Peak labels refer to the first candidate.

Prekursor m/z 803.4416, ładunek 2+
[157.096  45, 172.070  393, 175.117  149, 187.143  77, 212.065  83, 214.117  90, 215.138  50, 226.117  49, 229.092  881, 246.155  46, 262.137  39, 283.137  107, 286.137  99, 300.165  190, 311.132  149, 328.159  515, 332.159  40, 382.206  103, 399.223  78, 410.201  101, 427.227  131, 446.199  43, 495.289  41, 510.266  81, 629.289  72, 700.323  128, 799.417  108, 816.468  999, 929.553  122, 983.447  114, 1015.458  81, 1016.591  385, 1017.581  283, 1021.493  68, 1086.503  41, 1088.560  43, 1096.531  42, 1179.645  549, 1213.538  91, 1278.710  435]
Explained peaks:
175.117: y1+
816.468: y8+
929.553: y9+
1179.645: y11+
1278.710: y12+
172.070: b2+
229.092: b3+
328.159: b4+
427.227: b5+
212.065: b3-NH3+
311.132: b4-NH3+
410.201: b5-NH3+
300.165: a4+
157.096: internal-GV
214.117: internal-GGV
382.206: internal-PLGGG
495.289: internal-PLGGGL
Shortlist:
* NGGVVYSIPLGGGLFR [0.99]
Elemental formula: C74H116N20O20
Monoisotopic mass: 1604.8675 Da
Intensity explained: 70%
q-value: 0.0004
Precursor neutral mass: 1604.869 Da
Stretches of unproven order: N1-G2, Y6-S7, P9-F15

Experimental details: Proteins were subjected to digestion with trypsin. Acquired on Q Exactive.